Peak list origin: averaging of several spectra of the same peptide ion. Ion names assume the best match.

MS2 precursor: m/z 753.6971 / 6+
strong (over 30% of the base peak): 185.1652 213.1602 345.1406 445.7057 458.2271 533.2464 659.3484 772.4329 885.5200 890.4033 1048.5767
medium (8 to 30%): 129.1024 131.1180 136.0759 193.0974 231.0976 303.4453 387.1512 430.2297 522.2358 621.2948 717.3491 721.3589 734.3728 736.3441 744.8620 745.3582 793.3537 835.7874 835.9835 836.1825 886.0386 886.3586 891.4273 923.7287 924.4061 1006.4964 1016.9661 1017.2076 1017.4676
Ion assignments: 136.0759 = Imm-Y | 185.1652 = a2 | 213.1602 = b2 | 445.7057 = y8++ | 522.2358 = y4 | 621.2948 = y5 | 793.3537 = y7 | 886.0386 = y25+++ | 886.3586 = y17++ | 890.4033 = y8 | 923.7287 = y26+++
Candidates: {"LVIQELQQTEKPDIIIAATHM(ox)GHYDNGEHGSNAPGDVEM(ox)AR": "weak, 60%"}

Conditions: Origin (species): Escherichia coli. The fragmentation method was HCD.